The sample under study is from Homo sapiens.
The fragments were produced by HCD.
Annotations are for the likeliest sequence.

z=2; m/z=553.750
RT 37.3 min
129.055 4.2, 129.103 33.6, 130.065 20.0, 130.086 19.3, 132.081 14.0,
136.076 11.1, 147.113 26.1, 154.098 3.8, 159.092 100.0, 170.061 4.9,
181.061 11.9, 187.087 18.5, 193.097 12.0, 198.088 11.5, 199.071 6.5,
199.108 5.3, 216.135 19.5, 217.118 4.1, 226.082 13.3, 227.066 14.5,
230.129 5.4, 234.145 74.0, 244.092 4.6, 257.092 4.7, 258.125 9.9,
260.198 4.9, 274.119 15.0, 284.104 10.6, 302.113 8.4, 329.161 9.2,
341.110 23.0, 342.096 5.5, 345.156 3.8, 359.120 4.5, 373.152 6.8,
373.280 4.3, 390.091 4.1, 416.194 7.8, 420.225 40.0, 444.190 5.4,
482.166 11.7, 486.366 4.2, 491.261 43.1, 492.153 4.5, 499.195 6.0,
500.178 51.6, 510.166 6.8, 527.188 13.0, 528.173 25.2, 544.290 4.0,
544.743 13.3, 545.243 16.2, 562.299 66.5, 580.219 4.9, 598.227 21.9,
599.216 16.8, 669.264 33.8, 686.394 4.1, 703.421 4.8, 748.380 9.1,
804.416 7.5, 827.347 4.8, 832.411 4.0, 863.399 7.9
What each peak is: 147.113 y1 +K; 234.145 y2 +S; 420.225 y3 +W; 491.261 y4 +A; 562.299 y5 +A; 748.380 y6 +W; 863.399 y7 +D; 244.092 b2 +QD; 359.120 b3 +D; 129.103 y1-H2O; 130.086 y1-NH3; 216.135 y2-H2O; 217.118 y2-NH3; 544.290 y5-H2O; 226.082 b2-H2O; 227.066 b2-NH3; 341.110 b3-H2O; 342.096 b3-NH3; 527.188 b4-H2O; 528.173 b4-NH3; 598.227 b5-H2O; 599.216 b5-NH3; 669.264 b6-H2O; 544.743 p-H2O++; 230.129 int(WA-CO); 258.125 int(WA); 274.119 int(WS); 302.113 int(DW); 329.161 int(WAA); 345.156 int(AWS); 373.152 int(DWA); 416.194 int(AAWS); 444.190 int(DWAA); 159.092 immonium W; 545.243 p-H2O++ isotope
Rank 1: QDDWAAWSK
Assignment confidence: confident, 99%
Mods: none
Calculated monoisotopic mass: 1105.4829 Da
Bond coverage: 7 of 8
Protein match: Gamma-enolase (ENO2, P09104)
Position in protein: 298-306
Observed mass: 1105.485 Da
Residues whose order the peaks leave open: Q1-D2